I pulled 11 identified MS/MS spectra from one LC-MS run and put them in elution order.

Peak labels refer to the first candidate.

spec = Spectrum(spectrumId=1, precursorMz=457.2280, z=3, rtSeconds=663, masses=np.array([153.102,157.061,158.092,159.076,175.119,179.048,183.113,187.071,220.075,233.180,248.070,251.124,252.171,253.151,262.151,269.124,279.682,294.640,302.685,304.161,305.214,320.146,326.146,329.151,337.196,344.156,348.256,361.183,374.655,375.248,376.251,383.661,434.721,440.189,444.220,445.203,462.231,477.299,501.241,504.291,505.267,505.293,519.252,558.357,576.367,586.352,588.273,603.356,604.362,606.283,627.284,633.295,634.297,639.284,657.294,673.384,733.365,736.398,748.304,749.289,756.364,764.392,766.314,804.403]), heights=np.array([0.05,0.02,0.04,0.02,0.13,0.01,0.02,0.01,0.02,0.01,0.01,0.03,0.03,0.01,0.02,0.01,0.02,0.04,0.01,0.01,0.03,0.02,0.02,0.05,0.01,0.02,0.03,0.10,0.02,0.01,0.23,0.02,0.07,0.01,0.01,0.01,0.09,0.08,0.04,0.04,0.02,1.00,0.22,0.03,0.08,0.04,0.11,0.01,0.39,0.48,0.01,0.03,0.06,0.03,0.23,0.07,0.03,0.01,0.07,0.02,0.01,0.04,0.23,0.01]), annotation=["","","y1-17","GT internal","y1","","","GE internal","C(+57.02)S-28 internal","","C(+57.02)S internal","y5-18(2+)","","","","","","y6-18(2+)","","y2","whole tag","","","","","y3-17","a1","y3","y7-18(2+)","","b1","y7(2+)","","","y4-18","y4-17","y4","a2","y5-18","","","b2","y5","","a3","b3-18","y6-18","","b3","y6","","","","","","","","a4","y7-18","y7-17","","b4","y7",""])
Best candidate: (+304.21)-AEVC(+57.02)SGTGER 99%
Formula: C48[13C]7H93N15[15N]2O21S
Cleavages seen: 9 of 9
From protein: Ryanodine receptor 2 (Ryr2, E9Q401)
Stretches of unproven order: none

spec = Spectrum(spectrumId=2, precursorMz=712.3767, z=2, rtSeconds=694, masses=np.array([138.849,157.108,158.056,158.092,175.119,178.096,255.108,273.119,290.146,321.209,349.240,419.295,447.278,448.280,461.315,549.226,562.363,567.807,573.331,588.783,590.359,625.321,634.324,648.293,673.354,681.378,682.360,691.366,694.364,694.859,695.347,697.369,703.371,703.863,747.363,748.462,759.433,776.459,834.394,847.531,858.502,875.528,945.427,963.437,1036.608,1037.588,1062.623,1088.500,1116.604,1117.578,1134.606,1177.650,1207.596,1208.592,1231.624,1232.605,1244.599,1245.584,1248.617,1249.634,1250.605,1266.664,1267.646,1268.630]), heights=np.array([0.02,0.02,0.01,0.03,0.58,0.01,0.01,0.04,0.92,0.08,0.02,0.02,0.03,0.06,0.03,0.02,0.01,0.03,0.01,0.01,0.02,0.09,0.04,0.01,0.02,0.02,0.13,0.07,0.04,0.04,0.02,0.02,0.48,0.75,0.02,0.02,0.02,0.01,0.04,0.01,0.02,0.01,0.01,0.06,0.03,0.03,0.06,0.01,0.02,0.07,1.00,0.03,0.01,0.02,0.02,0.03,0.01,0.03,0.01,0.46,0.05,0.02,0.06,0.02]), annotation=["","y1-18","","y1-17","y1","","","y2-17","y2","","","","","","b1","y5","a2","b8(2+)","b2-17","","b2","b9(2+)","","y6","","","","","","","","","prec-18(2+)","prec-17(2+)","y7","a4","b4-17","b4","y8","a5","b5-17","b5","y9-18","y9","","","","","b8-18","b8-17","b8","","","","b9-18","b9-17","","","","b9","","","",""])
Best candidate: (+304.21)-RESVVSGDDR 99%
Formula: C51[13C]7H99N17[15N]2O22
Cleavages seen: 7 of 9
From protein: Microtubule-associated protein 1B (Map1b, P14873)
Stretches of unproven order: S6-D8

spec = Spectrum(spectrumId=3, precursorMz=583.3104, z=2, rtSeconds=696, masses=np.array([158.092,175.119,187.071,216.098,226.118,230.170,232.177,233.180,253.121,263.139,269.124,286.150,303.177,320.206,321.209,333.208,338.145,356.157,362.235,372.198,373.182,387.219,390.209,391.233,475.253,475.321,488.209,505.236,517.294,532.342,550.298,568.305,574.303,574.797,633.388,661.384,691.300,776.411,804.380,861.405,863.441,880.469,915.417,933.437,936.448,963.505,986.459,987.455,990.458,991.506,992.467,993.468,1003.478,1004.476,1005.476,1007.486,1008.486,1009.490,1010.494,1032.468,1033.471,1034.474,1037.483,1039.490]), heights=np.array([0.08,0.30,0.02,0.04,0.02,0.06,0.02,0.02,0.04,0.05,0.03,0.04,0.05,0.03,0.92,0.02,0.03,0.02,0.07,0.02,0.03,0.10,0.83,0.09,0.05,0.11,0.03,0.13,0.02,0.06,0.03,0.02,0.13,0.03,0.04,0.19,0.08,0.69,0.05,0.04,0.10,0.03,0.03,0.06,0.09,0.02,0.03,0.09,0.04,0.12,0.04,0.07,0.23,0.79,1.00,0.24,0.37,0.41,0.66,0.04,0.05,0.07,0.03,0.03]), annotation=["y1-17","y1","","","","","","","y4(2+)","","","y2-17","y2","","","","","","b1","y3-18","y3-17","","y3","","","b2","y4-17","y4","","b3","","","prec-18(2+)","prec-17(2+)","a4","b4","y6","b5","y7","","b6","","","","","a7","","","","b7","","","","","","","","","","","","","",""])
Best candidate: (+304.21)-GLGEDSQR 99%
Formula: C41[13C]7H81N13[15N]2O18
Cleavages seen: 7 of 7
From protein: Alpha-mannosidase 2C1 (Man2c1, Q91W89)
Stretches of unproven order: none

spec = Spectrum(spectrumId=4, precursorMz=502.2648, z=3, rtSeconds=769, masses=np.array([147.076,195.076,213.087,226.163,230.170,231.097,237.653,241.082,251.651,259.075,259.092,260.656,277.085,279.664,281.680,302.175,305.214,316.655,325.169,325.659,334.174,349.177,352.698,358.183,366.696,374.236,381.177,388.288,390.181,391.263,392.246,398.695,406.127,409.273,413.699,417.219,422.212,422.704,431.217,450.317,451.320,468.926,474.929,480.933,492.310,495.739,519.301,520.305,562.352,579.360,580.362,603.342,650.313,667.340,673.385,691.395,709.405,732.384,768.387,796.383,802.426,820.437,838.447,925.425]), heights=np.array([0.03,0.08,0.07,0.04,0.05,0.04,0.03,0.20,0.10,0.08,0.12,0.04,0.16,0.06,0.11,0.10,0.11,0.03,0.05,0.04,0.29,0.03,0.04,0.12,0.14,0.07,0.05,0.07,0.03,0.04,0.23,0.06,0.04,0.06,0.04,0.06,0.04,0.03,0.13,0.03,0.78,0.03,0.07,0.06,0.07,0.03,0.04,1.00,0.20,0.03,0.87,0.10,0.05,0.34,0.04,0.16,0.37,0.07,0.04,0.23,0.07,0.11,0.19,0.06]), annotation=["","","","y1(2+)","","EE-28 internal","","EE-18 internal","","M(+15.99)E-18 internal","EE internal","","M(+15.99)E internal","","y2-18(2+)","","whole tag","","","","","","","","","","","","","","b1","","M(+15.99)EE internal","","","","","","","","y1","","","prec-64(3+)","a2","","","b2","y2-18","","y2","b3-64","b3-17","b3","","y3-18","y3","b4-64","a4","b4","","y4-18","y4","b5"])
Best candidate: (+304.21)-SQM(+15.99)EEEK(+304.21) 99%
Formula: C50[13C]14H107N11[15N]4O23S
Cleavages seen: 6 of 6
Stretches of unproven order: none

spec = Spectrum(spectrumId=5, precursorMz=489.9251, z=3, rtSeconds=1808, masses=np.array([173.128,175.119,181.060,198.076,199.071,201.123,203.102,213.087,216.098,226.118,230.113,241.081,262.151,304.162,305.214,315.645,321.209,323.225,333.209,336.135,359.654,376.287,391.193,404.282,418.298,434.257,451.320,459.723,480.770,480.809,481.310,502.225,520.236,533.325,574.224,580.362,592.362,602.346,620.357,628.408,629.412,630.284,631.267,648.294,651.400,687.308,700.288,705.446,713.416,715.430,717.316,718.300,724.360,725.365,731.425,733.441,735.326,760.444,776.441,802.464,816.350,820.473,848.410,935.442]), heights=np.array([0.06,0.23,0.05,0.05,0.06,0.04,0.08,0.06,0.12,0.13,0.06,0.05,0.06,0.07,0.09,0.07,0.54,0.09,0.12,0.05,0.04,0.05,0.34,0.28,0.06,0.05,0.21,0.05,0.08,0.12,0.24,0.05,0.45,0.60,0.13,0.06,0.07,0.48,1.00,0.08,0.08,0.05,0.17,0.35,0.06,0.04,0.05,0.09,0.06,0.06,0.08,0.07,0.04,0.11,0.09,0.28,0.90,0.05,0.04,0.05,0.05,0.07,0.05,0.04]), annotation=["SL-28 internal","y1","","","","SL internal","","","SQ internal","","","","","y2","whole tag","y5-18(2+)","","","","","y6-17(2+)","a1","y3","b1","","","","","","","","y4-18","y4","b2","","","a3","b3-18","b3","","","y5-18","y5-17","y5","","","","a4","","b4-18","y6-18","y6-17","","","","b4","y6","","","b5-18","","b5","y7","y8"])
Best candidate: (+304.21)-VESLSQESER 99%
Formula: C54[13C]7H103N15[15N]2O24
Cleavages seen: 9 of 9
From protein: Charged multivesicular body protein 7 (Chmp7, Q8R1T1)
Stretches of unproven order: none

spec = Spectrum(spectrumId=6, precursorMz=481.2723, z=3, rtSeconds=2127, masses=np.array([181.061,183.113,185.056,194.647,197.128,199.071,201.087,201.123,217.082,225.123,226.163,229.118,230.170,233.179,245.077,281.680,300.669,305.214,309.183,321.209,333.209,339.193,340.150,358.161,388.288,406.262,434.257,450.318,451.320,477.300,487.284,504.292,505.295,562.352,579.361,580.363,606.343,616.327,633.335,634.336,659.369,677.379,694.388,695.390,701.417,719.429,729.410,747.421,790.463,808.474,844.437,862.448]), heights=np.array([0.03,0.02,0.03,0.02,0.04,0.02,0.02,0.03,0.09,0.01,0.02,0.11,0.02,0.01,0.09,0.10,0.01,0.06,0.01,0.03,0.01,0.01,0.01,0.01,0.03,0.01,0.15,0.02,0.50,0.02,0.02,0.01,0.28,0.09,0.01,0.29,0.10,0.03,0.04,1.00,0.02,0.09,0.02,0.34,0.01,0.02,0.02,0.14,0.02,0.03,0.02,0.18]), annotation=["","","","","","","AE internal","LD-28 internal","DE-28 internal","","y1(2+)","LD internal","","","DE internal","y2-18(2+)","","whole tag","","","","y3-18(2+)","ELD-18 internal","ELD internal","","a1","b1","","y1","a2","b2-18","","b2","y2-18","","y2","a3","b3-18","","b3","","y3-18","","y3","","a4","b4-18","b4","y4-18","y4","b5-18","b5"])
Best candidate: (+304.21)-EAELDEK(+304.21) 99%
Formula: C50[13C]14H106N10[15N]4O22
Cleavages seen: 6 of 6
From protein: Isoform 7 of Ankyrin-2 (Ank2, Q8C8R3-7)
Stretches of unproven order: none

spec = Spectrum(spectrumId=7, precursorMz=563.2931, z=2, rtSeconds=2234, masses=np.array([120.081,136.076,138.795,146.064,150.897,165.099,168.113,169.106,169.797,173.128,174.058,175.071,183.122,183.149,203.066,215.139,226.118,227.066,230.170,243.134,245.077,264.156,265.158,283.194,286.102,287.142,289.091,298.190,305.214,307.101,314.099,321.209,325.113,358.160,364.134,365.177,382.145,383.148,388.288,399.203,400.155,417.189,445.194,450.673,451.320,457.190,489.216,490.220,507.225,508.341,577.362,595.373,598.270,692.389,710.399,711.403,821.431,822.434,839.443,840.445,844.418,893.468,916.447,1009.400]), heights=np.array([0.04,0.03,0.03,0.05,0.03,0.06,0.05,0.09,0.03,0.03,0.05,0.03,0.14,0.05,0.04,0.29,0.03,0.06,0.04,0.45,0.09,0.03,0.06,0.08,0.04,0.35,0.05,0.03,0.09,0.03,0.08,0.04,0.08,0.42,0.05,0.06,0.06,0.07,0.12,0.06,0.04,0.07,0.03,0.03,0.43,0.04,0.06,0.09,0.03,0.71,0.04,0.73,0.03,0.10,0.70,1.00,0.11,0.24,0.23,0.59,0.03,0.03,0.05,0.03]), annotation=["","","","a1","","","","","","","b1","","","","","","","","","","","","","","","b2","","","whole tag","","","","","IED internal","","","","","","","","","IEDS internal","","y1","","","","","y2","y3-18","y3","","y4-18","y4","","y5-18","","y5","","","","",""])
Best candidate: (+42.01)-MIEDSGK(+304.21) 99%
Formula: C41[13C]7H81N9[15N]2O17S
Cleavages seen: 6 of 6
From protein: Dystrobrevin alpha (Dtna, Q9D2N4)
Stretches of unproven order: none

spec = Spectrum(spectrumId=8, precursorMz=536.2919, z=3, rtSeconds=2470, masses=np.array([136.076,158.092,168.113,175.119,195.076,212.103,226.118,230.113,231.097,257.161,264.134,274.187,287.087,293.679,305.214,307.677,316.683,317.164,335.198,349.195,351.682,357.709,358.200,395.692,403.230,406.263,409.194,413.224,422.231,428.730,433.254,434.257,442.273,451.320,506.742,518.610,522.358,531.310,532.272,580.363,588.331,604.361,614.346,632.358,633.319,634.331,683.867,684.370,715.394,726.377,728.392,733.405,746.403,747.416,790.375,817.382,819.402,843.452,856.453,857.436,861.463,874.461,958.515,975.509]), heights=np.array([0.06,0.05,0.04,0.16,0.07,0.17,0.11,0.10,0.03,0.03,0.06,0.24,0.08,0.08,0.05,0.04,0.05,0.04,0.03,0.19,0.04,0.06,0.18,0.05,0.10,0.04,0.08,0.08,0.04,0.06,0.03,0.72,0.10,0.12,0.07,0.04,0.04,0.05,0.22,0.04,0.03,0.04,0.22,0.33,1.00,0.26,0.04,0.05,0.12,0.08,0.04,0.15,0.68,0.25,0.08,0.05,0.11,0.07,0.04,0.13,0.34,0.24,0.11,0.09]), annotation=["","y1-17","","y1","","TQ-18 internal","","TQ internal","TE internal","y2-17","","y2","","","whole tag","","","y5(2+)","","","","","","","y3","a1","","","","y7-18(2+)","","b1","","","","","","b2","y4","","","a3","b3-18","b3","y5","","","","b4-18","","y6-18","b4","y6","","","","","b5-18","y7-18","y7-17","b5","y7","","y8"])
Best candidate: (+304.21)-EPTTQITEEVR 99%
Formula: C62[13C]7H116N16[15N]2O25
Cleavages seen: 10 of 10
From protein: Inositol 1,4,5-trisphosphate-gated calcium channel ITPR1 (Itpr1, P11881)
Stretches of unproven order: none

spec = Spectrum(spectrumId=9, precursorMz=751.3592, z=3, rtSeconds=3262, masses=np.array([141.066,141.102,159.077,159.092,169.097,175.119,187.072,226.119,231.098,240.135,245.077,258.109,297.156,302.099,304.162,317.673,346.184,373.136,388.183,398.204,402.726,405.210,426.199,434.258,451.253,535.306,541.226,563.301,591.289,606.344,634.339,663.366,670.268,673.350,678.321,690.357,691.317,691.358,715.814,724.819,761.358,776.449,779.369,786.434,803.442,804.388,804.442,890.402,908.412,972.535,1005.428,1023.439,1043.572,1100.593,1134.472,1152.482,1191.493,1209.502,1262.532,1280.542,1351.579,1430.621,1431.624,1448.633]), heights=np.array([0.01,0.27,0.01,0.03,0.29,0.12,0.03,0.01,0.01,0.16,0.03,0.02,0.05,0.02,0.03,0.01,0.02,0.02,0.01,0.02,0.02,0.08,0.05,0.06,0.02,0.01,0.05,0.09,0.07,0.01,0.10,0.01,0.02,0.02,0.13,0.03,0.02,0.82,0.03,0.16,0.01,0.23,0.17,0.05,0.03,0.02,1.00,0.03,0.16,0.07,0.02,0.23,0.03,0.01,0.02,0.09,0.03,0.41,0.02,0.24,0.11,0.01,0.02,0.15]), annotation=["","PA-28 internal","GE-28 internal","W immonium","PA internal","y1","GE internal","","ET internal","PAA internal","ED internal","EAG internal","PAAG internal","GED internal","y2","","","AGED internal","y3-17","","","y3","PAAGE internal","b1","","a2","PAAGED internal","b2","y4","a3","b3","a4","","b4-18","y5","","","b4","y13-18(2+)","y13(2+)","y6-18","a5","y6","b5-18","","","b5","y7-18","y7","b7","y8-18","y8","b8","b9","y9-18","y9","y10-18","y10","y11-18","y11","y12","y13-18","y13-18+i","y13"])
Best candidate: (+304.21)-EEAGLPAAGEDETSWTER 99%
Formula: C89[13C]7H147N23[15N]2O37
Cleavages seen: 17 of 17
From protein: Chondroitin sulfate proteoglycan 5 (Cspg5, Q71M36)
Stretches of unproven order: none

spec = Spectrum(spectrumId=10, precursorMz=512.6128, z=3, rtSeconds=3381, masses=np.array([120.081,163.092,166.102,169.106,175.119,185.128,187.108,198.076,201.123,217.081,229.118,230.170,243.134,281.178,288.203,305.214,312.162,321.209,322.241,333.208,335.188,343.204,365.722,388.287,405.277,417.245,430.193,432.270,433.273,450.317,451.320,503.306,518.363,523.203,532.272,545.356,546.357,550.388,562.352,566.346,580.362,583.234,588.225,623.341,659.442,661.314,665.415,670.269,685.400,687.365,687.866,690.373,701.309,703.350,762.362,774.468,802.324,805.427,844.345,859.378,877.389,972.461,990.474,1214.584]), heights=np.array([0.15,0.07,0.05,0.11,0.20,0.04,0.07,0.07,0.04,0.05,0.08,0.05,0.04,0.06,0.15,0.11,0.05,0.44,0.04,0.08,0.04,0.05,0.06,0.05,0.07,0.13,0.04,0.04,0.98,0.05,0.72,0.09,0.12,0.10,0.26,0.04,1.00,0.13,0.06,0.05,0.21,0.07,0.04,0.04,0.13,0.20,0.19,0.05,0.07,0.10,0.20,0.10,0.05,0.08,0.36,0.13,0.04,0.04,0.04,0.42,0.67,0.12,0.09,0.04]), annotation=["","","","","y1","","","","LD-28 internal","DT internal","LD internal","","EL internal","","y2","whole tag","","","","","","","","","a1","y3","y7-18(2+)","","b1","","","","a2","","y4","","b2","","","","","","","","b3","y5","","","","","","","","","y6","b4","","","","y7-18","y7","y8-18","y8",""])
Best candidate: (+304.21)-QILDTEDELR 99%
Formula: C59[13C]7H111N15[15N]2O24
Cleavages seen: 9 of 9
From protein: Dual specificity calcium/calmodulin-dependent 3',5'-cyclic nucleotide phosphodiesterase 1B (Pde1b, Q01065)
Stretches of unproven order: none

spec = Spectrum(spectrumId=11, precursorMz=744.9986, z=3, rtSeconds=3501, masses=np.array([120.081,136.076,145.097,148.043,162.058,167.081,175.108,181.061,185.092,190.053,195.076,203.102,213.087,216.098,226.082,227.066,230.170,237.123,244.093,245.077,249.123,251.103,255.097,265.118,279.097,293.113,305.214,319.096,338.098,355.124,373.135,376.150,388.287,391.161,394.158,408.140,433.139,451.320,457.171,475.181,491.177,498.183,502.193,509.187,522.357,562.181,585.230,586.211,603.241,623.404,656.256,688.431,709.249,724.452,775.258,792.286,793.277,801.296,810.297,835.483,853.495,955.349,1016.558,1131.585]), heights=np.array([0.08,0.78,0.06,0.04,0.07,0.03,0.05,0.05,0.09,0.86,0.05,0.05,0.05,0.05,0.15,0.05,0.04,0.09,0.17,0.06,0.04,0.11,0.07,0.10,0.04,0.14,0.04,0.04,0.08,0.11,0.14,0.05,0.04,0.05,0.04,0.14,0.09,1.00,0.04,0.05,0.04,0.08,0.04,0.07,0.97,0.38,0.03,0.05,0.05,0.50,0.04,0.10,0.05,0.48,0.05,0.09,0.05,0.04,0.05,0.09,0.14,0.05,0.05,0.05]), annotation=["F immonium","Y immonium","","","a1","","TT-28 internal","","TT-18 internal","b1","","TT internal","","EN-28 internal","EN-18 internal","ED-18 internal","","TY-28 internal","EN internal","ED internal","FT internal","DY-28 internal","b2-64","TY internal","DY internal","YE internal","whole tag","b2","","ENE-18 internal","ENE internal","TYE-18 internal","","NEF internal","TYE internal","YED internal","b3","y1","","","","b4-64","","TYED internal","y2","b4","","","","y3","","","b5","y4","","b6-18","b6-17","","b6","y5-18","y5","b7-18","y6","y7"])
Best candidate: (+42.01)-M(+15.99)ENEFTYEDYETTAK(+304.21) 99%
Formula: C91[13C]7H142N18[15N]2O37S
Cleavages seen: 13 of 14
Stretches of unproven order: Y7-E8

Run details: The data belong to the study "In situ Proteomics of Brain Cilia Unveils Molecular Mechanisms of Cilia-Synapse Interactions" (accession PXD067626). Taxon: Mus musculus. Conditions of this sample: extract: streptavidin-enriched biotinylated proteins; fraction: fraction 1. The peptides come from proteins digested with trypsin. Fragmentation type: HCD.